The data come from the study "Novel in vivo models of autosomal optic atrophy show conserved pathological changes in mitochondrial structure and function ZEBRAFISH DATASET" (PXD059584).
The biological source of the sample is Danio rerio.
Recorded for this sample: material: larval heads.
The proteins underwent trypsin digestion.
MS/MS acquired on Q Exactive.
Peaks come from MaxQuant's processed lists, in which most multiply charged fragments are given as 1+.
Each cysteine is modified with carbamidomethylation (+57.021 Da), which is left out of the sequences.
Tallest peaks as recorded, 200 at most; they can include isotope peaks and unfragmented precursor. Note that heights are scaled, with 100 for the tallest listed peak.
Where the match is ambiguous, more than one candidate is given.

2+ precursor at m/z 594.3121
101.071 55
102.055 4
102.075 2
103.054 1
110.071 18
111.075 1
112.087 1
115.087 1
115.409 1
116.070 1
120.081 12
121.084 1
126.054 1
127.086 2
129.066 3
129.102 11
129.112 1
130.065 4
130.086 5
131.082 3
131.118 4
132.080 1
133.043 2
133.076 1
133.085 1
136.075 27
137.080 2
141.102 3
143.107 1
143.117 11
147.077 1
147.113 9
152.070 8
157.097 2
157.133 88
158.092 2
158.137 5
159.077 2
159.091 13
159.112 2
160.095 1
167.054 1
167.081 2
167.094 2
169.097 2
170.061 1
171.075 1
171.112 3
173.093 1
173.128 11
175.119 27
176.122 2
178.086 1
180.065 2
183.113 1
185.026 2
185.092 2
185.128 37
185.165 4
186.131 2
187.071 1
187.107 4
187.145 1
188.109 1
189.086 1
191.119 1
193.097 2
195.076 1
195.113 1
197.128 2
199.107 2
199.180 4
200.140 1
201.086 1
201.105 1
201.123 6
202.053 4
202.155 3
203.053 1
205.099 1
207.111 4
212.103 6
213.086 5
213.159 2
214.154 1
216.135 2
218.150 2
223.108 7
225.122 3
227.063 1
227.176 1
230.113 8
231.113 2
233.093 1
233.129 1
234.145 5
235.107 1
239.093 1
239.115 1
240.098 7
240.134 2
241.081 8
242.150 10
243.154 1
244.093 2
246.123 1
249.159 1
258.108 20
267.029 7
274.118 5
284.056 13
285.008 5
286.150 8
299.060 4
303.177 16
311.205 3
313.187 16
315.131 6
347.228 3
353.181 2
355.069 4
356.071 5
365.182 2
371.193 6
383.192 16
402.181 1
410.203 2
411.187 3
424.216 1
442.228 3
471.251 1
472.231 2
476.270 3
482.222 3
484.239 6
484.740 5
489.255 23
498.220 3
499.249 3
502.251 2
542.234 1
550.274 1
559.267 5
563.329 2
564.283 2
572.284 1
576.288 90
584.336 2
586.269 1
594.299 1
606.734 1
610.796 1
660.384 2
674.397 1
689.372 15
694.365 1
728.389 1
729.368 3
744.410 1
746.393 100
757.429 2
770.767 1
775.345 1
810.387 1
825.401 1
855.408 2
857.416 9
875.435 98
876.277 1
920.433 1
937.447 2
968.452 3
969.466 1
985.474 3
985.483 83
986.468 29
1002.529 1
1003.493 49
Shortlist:
- ALQEGISWQR: very strong, 99%
PTMs: none; Elemental formula: C52H82N16O16; Monoisotopic mass: 1186.6095 Da; Explained intensity: 71%; Backbone bonds with an ion: 8 of 9; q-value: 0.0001; From protein: Vitellogenin 2 (vtg2, Q1MTC4); Residues: 770-779; Taxon: Danio rerio; Precursor neutral mass: 1186.610 Da; Residues the ladder does not order: A1-L2
Peak annotations:
101.071  imm(Q)
102.055  imm(E)
102.075  imm(Q) M+1
112.087  imm(R-NH3)
129.112  imm(R)
143.117  internal GI-CO
157.133  a2
158.092  y1-NH3
158.137  a2 M+1
159.077  internal EG-CO
159.091  imm(W)
160.095  imm(W) M+1
171.112  internal GI
173.128  internal IS-CO
175.119  y1
176.122  y1 M+1
183.113  internal IS-H2O
185.128  b2
186.131  b2 M+1
187.071  internal EG
201.123  internal IS
214.154  internal LQ-CO
230.113  internal QE-CO
240.098  internal QE-H2O
242.150  internal LQ
243.154  internal LQ M+1
246.123  internal SW-CO
258.108  internal QE
274.118  internal SW
286.150  y2-NH3
303.177  y2
313.187  b3
315.131  internal QEG
353.181  internal LQE-H2O
371.193  internal LQE
424.216  b4-H2O
442.228  b4
472.231  y3-NH3
482.222  b5-NH3
489.255  y3
499.249  b5
502.251  y8++
550.274  y9-NH3++
559.267  y4-NH3
576.288  y4
689.372  y5
728.389  y6-H2O
729.368  y6-NH3
746.393  y6
875.435  y7
985.483  y8-H2O
986.468  y8-NH3
1003.493  y8